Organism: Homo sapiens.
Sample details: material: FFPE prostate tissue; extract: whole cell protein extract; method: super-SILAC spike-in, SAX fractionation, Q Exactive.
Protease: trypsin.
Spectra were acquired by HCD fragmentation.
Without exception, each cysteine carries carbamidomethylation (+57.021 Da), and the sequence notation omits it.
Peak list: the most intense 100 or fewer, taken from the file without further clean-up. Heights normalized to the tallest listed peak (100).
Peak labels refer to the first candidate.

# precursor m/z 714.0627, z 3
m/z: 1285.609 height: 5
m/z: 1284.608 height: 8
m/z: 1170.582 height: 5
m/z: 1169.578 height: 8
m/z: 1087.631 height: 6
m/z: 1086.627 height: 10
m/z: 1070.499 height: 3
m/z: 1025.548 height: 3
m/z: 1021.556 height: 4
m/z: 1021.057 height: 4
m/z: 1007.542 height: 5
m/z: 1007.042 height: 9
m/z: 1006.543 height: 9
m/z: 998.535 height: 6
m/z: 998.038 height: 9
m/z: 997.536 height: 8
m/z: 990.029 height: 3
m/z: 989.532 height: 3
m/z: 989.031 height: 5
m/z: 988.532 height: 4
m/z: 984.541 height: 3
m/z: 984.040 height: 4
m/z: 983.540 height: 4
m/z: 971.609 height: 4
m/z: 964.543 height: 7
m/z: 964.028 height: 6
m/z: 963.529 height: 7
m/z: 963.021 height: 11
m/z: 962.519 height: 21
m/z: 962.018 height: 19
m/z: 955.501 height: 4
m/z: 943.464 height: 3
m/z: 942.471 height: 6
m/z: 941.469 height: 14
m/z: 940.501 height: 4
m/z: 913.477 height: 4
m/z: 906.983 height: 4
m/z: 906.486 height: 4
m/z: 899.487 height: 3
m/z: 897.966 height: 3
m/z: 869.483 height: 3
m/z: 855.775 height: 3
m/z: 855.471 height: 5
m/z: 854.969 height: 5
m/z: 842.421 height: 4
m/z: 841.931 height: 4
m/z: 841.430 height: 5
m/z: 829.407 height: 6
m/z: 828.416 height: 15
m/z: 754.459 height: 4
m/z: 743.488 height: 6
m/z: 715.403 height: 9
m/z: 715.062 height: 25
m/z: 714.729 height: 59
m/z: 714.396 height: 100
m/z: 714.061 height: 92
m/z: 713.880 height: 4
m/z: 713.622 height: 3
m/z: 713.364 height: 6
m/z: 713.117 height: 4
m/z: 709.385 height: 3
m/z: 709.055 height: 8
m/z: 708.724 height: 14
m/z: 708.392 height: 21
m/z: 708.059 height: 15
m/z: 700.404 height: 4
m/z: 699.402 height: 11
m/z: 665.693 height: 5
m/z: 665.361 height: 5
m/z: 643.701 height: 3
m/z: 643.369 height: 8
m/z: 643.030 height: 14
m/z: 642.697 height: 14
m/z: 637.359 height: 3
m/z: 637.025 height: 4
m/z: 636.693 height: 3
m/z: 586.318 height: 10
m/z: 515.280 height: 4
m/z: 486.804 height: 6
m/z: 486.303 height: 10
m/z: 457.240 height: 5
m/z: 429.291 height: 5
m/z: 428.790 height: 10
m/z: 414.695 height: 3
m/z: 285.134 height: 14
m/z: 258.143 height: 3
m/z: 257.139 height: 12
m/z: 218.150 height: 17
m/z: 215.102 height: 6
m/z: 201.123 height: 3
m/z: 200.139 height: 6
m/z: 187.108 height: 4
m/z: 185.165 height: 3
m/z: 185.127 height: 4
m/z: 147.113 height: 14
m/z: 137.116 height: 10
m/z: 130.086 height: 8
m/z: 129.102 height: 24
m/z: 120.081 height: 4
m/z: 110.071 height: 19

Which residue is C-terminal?
That is lysine (K).

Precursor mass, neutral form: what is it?
2139.166 Da, the result of (m/z minus 1.00728) times 3.

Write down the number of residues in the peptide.
18 residues long.

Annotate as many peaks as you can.
y1 +K 147.11, y2 +A 218.15, y6 743.49, y7(2+) +L 428.79, y8(2+) +D 486.30, y9 +D 1086.63, y16(3+) 642.70, y17(2+) +D 1021.06, b2 +VD 215.10, b7(2+) 414.70, b8 +L 941.47, b10 +LD 1169.58, b11 +D 1284.61, b14(2+) +LQR 841.43, b15(2+) +L 897.97, b16(2+) +K 962.02, b17(2+) +A 997.54, y1-H2O 129.10, y1-NH3 130.09, y2-H2O 200.14, y2-NH3 201.12, b17-H2O(2+) 988.53, a2 187.11, a8 913.48, p-H2O(3+) 708.06, p(3+) 714.06, y7(2+)+i 429.29, y8(2+)+i 486.80, y16(3+)+i 643.03, y16(3+)+2i 643.37, y16(3+)+3i 643.70, p-H2O(3+)+i 708.39, p-H2O(3+)+2i 708.72, p-H2O(3+)+3i 709.06, p(3+)+i 714.40, p(3+)+2i 714.73, p(3+)+3i 715.06, b14(2+)+i 841.93, b8+i 942.47, b16(2+)+i 962.52, b16(2+)+2i 963.02, b16(2+)+3i 963.53, b17-H2O(2+)+i 989.03, b17-H2O(2+)+2i 989.53, b17-H2O(2+)+3i 990.03, b17(2+)+i 998.04, b17(2+)+2i 998.54, y17(2+)+i 1021.56, y9+i 1087.63, b10+i 1170.58, b11+i 1285.61

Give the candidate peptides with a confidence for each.
VDVERDNLLDDLQRLKAK (0.99)